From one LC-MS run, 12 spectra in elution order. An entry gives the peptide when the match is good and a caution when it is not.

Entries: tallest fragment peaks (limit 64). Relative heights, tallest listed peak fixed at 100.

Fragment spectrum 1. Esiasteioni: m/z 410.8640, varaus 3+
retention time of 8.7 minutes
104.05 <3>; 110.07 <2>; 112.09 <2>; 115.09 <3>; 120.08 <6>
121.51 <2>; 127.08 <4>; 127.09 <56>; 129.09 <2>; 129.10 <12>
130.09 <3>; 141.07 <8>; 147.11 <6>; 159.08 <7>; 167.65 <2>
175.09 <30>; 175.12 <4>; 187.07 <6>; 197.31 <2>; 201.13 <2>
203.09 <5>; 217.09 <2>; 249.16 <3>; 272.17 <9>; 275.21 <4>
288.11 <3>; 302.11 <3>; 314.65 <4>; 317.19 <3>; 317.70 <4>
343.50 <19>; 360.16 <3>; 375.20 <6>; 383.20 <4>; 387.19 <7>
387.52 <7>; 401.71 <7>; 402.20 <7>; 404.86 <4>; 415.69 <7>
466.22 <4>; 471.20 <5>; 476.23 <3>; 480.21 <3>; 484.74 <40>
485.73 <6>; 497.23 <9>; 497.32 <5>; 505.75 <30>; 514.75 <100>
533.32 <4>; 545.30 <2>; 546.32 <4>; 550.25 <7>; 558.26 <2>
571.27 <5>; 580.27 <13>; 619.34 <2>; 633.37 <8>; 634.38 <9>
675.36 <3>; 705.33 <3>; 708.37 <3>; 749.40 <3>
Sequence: no confident match

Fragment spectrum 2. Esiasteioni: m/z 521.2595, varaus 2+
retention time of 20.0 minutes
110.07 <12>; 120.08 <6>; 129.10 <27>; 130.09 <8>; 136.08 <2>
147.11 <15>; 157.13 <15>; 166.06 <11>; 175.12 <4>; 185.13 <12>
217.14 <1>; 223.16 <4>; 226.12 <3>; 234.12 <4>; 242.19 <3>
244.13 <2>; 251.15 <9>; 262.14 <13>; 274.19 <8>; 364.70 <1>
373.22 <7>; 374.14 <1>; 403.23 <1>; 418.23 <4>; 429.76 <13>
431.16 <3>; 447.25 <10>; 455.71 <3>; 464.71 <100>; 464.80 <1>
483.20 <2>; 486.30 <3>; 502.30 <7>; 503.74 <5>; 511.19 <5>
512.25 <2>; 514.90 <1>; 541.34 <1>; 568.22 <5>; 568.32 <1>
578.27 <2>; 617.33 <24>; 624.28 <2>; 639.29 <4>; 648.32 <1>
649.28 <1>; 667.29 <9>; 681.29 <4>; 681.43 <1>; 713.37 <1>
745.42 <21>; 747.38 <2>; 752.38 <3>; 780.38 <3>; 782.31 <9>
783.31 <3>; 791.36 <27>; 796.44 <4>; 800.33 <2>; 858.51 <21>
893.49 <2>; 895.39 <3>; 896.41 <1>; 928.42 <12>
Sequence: IHD(-h2o)FEGVDK 65%; IHDFE(-h2o)GVDK 25%
The doubt is over which residue is modified.
Matched peaks (first sequence): 147.11 [y(1)] | 262.14 [y(2)] | 418.23 [y(4)] | 791.36 [y(7)] | 928.42 [y(8)] | 464.71 [y(8)++] | 251.15 [b(2)] | 624.28 [b(5)] | 780.38 [b(7)] | 129.10 [y(1)-H2O] | 130.09 [y(1)-NH3] | 244.13 [y(2)-H2O] | 455.71 [y(8)-H2O++] | 223.16 [a(2)] | 512.25 [prec-H2O++] | 374.14 [internal D(-h2o)FE] | 431.16 [internal D(-h2o)FEG] | 511.19 [internal HD(-h2o)FE] | 110.07 [Imm-H] | 120.08 [Imm-F]

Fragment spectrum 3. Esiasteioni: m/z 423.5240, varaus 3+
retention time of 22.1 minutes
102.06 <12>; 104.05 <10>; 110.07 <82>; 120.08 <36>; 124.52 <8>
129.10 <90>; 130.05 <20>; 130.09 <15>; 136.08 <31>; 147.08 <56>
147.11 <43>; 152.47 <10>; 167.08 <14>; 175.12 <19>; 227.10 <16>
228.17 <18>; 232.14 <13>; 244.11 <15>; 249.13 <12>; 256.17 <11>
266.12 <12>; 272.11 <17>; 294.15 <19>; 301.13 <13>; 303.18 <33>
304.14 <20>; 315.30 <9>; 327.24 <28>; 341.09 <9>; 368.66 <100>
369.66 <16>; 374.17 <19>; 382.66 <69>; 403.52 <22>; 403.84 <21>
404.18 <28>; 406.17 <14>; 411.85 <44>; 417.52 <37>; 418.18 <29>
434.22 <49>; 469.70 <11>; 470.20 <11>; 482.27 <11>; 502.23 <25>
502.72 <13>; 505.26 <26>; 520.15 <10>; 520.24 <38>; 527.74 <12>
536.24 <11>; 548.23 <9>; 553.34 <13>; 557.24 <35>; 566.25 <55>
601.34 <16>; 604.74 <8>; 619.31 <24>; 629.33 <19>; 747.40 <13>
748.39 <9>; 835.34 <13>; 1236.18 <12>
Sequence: HQAIFEAMAGR with a calcium ion in place of two protons (+37.947 Da) (unlocalised) 90%
Matched peaks: 175.12 [y(1)] | 232.14 [y(2)] | 303.18 [y(3)] | 434.22 [y(4)] | 505.26 [y(5)] | 502.23 [y(9)++] | 566.25 [y(10)++] | 266.12 [b(2)] | 382.66 [b(6)++] | 835.34 [b(7)] | 418.18 [b(7)++] | 557.24 [y(10)-H2O++] | 417.52 [prec-H2O+++] | 104.05 [Imm-M] | 110.07 [Imm-H] | 120.08 [Imm-F]

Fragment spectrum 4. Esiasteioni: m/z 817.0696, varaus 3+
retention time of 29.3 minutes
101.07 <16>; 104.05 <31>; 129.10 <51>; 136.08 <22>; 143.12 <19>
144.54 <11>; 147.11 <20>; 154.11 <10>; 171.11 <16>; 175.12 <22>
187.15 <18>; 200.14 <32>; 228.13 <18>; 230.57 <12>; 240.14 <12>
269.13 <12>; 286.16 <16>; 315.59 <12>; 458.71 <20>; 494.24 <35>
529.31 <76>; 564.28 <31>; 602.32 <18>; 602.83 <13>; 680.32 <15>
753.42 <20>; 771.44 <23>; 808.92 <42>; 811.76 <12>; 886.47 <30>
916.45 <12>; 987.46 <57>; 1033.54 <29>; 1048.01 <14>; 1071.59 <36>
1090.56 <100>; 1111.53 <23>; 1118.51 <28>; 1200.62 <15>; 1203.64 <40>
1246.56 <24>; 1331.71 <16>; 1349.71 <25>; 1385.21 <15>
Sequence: NLEKD(-h2o)GYNAMQIGFDEIPERK 65%; NLE(-h2o)KDGYNAMQIGFDEIPERK 20%
The doubt is over which residue is modified.
Matched peaks (first sequence): 147.11 [y(1)] | 529.31 [y(4)] | 771.44 [y(6)] | 886.47 [y(7)] | 1033.54 [y(8)] | 1090.56 [y(9)] | 1203.64 [y(10)] | 602.32 [y(10)++] | 1331.71 [y(11)] | 1111.53 [y(19)++] | 228.13 [b(2)] | 458.71 [b(8)++] | 987.46 [b(9)] | 494.24 [b(9)++] | 1118.51 [b(10)] | 1246.56 [b(11)] | 680.32 [b(12)++] | 129.10 [y(1)-H2O] | 753.42 [y(6)-H2O] | 564.28 [b(5)-H2O] | 200.14 [a(2)] | 143.12 [internal IG-CO] | 171.11 [internal IG] | 286.16 [internal ER] | 101.07 [Imm-Q] | 104.05 [Imm-M] | 136.08 [Imm-Y]

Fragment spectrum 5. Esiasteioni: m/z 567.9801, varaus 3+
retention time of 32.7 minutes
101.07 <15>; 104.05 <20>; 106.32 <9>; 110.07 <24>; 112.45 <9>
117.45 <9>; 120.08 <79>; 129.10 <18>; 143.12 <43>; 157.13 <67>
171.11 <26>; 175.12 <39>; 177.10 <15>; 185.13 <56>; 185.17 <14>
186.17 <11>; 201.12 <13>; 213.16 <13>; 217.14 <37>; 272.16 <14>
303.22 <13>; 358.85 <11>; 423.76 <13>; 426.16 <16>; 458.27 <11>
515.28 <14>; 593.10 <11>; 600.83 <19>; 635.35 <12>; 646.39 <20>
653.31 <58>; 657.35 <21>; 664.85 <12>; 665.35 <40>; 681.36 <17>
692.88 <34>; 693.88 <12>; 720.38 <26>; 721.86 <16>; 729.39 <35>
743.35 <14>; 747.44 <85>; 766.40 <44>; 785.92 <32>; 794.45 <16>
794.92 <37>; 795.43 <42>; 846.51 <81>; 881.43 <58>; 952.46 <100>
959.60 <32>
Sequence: LGFAD(-h2o)EQIVTTLEKR 65%; LGFADE(-h2o)QIVTTLEKR 25%
The doubt is over which residue is modified.
Matched peaks (first sequence): 175.12 [y(1)] | 303.22 [y(2)] | 646.39 [y(5)] | 747.44 [y(6)] | 846.51 [y(7)] | 423.76 [y(7)++] | 959.60 [y(8)] | 657.35 [y(11)++] | 692.88 [y(12)++] | 766.40 [y(13)++] | 794.92 [y(14)++] | 171.11 [b(2)] | 743.35 [b(7)] | 785.92 [y(14)-H2O++] | 143.12 [a(2)] | 201.12 [internal VT] | 426.16 [internal AD(-h2o)EQ] | 101.07 [Imm-Q] | 120.08 [Imm-F] | 795.43 [y(14)++ 13C]

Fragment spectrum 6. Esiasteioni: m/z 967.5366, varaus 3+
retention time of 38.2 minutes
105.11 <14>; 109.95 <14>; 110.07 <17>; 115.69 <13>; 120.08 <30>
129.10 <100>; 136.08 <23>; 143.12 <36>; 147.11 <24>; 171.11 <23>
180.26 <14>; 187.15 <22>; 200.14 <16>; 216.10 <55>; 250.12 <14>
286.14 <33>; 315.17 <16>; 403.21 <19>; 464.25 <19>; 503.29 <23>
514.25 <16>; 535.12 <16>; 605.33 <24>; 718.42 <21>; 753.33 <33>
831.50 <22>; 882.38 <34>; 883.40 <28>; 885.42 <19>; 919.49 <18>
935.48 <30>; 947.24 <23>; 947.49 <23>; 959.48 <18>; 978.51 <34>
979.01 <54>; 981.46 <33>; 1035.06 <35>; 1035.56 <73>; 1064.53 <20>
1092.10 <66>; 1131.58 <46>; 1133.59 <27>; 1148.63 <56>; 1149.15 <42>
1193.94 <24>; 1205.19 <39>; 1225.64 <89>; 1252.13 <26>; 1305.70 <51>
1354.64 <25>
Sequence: KYEALLLLSPELATDN(deam)RQEIVENLK 55%; KYEALLLLSPELATDNRQ(deam)EIVENLK 15%
The doubt is over which residue is modified.
Matched peaks (first sequence): 147.11 [y(1)] | 503.29 [y(4)] | 935.48 [y(16)++] | 979.01 [y(17)++] | 1035.56 [y(18)++] | 1092.10 [y(19)++] | 1148.63 [y(20)++] | 1205.19 [y(21)++] | 605.33 [b(5)] | 718.42 [b(6)] | 831.50 [b(7)] | 129.10 [y(1)-H2O] | 1225.64 [y(10)-H2O] | 136.08 [Imm-Y]

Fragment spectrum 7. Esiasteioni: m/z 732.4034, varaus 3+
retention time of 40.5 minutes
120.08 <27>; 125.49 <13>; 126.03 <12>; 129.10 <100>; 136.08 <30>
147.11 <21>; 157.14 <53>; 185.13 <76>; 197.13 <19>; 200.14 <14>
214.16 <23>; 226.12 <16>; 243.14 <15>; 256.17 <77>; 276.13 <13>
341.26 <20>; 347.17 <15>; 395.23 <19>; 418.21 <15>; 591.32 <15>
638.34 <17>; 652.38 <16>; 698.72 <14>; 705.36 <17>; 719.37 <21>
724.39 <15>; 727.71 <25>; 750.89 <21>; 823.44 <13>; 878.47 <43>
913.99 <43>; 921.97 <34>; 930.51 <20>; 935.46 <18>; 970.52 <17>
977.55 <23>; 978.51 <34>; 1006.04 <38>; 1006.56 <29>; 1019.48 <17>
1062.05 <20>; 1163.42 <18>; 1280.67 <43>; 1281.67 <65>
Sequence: LAALAGFAAKPDFDQ(deam)AVLTFK 35%
Matched peaks: 147.11 [y(1)] | 395.23 [y(3)] | 705.36 [y(12)++] | 878.47 [y(16)++] | 913.99 [y(17)++] | 970.52 [y(18)++] | 1006.04 [y(19)++] | 185.13 [b(2)] | 256.17 [b(3)] | 129.10 [y(1)-H2O] | 157.14 [a(2)] | 276.13 [internal AGF] | 347.17 [internal AGFA] | 120.08 [Imm-F]

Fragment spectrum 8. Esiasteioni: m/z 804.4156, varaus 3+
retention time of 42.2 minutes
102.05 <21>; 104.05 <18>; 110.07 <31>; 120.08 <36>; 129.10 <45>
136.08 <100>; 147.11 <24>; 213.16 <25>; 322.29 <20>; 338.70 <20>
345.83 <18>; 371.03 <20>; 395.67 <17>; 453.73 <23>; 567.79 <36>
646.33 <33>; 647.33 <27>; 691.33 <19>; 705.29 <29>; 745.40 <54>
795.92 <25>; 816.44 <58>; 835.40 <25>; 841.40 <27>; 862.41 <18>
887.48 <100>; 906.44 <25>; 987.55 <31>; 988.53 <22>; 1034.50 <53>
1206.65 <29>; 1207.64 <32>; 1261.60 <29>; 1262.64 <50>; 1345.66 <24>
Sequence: DRLSAYEAQVAGYVAAVNANTAR as its M+1 isotope 90%
Theoretical neutral mass: 2409.2037 Da
Intensity explained: 42%
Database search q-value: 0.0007
Matched peaks: 646.33 [y(6)] | 745.40 [y(7)] | 816.44 [y(8)] | 887.48 [y(9)] | 835.40 [b(7)] | 906.44 [b(8)] | 453.73 [b(8)++] | 1034.50 [b(9)] | 102.05 [Imm-E] | 136.08 [Imm-Y]

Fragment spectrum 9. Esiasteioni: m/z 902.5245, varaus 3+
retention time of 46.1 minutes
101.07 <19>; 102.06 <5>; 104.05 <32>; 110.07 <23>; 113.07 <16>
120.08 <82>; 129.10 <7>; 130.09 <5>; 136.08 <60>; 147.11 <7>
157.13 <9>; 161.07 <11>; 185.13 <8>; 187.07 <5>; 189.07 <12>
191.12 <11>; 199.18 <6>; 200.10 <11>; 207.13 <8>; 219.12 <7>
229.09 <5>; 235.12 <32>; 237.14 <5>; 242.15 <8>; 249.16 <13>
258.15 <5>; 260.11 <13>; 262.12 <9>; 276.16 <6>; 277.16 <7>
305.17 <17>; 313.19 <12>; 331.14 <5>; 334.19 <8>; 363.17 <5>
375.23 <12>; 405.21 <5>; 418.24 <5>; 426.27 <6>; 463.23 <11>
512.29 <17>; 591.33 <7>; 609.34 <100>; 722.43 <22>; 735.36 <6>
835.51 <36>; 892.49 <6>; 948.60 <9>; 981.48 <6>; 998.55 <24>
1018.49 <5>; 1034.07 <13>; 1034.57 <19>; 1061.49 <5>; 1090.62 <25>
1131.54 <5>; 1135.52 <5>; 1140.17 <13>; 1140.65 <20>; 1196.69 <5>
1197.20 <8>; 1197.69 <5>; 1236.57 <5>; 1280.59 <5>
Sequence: IAQLVLAPFVRPIITPVDDLDATAR as its M+1 isotope 90%
Theoretical neutral mass: 2703.5323 Da
Intensity explained: 26%
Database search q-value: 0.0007
Matched peaks: 418.24 [y(4)] | 998.55 [y(18)++] | 1034.07 [y(19)++] | 1090.62 [y(20)++] | 1140.17 [y(21)++] | 1196.69 [y(22)++] | 185.13 [b(2)] | 313.19 [b(3)] | 426.27 [b(4)] | 157.13 [a(2)] | 101.07 [Imm-Q] | 120.08 [Imm-F] | 1034.57 [y(19)++ 13C]

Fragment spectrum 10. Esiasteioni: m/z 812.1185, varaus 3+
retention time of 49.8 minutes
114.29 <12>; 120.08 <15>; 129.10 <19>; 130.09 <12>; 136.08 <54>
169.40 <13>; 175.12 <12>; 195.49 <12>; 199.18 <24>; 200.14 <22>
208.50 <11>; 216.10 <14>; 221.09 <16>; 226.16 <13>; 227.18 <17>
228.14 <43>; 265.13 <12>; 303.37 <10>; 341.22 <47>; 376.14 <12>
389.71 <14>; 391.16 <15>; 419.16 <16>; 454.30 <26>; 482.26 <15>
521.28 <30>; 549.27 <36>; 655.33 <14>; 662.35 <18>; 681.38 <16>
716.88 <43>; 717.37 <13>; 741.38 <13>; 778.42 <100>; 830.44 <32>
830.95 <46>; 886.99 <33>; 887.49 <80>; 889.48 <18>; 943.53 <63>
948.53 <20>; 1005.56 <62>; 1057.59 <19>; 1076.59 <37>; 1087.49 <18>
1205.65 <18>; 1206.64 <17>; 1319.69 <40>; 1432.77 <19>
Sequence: YGTNILINILNEAGGLP(ox)TKNFR 35%
Matched peaks: 175.12 [y(1)] | 778.42 [y(6)] | 389.71 [y(6)++] | 948.53 [y(8)] | 1005.56 [y(9)] | 1076.59 [y(10)] | 1205.65 [y(11)] | 1319.69 [y(12)] | 1432.77 [y(13)] | 716.88 [y(13)++] | 830.44 [y(15)++] | 886.99 [y(16)++] | 943.53 [y(17)++] | 221.09 [b(2)] | 549.27 [b(5)] | 662.35 [b(6)] | 889.48 [b(8)] | 419.16 [b(4)-NH3] | 199.18 [internal IL-CO] | 200.14 [internal NI-CO] | 216.10 [internal TN] | 227.18 [internal IL] | 228.14 [internal NI] | 341.22 [internal NIL] | 454.30 [internal NILI] | 120.08 [Imm-F] | 136.08 [Imm-Y] | 830.95 [y(15)++ 13C]

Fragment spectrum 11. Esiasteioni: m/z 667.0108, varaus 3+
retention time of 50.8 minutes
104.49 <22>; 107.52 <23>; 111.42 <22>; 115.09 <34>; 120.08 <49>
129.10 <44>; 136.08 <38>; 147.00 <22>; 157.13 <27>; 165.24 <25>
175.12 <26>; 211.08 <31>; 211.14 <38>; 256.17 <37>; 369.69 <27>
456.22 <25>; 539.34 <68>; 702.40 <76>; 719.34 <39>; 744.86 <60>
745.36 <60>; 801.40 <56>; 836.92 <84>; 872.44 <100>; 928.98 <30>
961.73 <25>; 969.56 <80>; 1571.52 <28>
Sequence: AALAALVDYASVLAEDQTR with a sodium ion in place of a proton (+21.982 Da) (unlocalised) 40%
Matched peaks: 175.12 [y(1)] | 719.34 [y(6)] | 744.86 [y(13)++] | 801.40 [y(14)++] | 836.92 [y(15)++] | 872.44 [y(16)++] | 928.98 [y(17)++] | 256.17 [b(3)] | 115.09 [a(2)] | 136.08 [Imm-Y] | 745.36 [y(13)++ 13C]

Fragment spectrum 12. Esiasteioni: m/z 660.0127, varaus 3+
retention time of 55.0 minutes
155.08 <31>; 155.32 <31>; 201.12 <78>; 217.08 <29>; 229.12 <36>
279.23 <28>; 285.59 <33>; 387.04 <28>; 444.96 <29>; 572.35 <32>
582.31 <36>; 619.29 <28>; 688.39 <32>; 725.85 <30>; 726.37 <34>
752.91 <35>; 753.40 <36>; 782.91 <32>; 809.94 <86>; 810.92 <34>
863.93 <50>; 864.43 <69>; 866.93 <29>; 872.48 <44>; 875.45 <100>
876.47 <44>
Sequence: unknown

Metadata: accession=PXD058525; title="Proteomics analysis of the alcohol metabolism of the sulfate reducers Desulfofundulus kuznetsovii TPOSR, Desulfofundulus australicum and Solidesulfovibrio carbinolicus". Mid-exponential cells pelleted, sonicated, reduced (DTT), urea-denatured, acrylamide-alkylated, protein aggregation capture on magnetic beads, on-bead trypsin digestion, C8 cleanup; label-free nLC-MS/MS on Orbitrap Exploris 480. The sample: material: cells; genotype: wild type; treatment: electron donor: methanol; dose: 20 mM; medium: sulfate basal medium with cobalt and vitamin B12; time: mid-exponential phase. Enzyme: trypsin. Instrument used: Orbitrap Exploris 480. Fragmentation used: HCD.